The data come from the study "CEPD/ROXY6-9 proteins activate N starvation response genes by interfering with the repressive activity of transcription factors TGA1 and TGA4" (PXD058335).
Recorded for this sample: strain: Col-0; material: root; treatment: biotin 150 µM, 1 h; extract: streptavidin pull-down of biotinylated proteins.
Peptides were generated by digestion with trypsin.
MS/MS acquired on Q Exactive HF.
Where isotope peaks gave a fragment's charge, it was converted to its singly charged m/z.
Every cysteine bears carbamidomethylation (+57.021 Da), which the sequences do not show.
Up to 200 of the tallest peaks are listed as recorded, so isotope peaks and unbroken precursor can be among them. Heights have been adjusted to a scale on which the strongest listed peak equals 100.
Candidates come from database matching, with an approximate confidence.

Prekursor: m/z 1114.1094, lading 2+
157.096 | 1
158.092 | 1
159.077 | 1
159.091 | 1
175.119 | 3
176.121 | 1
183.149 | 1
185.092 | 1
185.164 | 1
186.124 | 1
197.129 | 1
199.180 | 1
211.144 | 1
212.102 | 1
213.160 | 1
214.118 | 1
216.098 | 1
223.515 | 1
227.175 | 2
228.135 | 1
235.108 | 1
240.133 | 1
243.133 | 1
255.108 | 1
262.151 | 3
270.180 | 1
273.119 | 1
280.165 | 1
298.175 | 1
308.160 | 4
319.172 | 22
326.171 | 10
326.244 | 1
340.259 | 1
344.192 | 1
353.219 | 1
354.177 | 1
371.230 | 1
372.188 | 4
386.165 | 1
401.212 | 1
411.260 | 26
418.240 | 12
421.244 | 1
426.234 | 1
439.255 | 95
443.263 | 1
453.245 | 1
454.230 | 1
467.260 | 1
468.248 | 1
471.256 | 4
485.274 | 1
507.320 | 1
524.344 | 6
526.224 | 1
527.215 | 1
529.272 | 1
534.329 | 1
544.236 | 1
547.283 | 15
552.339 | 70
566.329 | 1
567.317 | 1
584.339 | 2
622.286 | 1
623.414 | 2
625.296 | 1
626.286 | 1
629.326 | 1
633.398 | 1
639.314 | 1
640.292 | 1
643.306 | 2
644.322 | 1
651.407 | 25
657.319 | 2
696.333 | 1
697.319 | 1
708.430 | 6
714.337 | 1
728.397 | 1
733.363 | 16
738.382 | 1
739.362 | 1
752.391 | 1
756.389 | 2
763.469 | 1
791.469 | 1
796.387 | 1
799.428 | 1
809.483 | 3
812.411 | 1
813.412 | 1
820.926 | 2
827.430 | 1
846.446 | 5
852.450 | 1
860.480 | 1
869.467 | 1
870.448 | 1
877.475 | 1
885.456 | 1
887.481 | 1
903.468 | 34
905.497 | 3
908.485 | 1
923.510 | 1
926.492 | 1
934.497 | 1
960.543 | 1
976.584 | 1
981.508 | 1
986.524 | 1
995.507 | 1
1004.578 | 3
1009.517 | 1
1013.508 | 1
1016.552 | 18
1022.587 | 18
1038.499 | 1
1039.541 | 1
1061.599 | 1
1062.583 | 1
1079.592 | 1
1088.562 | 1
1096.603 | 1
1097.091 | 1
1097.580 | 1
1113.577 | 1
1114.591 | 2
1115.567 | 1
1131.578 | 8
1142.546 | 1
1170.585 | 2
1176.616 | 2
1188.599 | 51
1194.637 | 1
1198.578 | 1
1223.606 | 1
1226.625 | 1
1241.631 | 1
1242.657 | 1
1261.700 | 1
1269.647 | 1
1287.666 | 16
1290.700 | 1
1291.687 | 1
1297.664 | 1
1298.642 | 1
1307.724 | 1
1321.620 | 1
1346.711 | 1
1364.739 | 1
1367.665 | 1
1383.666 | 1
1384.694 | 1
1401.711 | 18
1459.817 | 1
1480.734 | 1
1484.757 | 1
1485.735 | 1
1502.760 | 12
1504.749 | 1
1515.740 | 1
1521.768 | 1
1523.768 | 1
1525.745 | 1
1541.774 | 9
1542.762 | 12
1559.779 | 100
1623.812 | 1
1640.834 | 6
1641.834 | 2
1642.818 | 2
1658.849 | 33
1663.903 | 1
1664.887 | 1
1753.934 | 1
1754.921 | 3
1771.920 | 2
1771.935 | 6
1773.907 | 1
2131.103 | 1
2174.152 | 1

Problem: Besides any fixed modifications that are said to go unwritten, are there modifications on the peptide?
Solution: No, none.

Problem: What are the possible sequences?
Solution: QTLLLVGTNVGDIGLWEVGSR
Match probability: 99%
Next best: -

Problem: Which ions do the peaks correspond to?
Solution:
- int. VG, 157.096
- y1-NH3, 158.092
- int. GT, 159.077
- immonium W, 159.091
- y1, 175.119
- y1 M+1, 176.121
- int. LV-CO, 185.164
- int. NV-CO, 186.124
- int. LL-CO, 199.180
- b2-H2O, 212.102
- int. LV, 213.160
- int. NV, 214.118
- int. TN, 216.098
- int. LL, 227.175
- int. GTN-H2O, 255.108
- y2, 262.151
- int. LVG, 270.180
- int. GTN, 273.119
- y3, 319.172
- b3-NH3, 326.171
- int. LLV, 326.244
- int. LLL, 340.259
- int. LVGT, 371.230
- int. VGTN, 372.188
- int. NVGD, 386.165
- y4-NH3, 401.212
- y4, 418.240
- b4-NH3, 439.255
- y5-H2O, 529.272
- y5, 547.283
- b5-NH3, 552.339
- b6-NH3, 651.407
- b7-NH3, 708.430
- y6, 733.363
- b8-NH3, 809.483
- y16-H2O 2+, 820.926
- y7, 846.446
- y8-H2O, 885.456
- y8, 903.468
- y18-NH3 2+, 934.497
- y9, 1016.552
- b10-NH3, 1022.587
- y10, 1131.578
- y11-H2O, 1170.585
- y11, 1188.599
- b12-NH3, 1194.637
- y12-H2O, 1269.647
- y12, 1287.666
- b13-NH3, 1307.724
- b14-NH3, 1364.739
- y13-NH3, 1384.694
- y13, 1401.711
- y14-H2O, 1484.757
- y14-NH3, 1485.735
- y14, 1502.760
- y15-H2O, 1541.774
- y15-NH3, 1542.762
- y15, 1559.779
- y16-H2O, 1640.834
- y16-H2O M+1, 1641.834
- y16, 1658.849
- b16-NH3, 1663.903
- y17-H2O, 1753.934
- y17-NH3, 1754.921
- y17, 1771.935

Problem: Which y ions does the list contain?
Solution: y1, y2, y3, y4, y5, y6, y7, y8, y9, y10, y11, y12, y13, y14, y15, y16 and y17.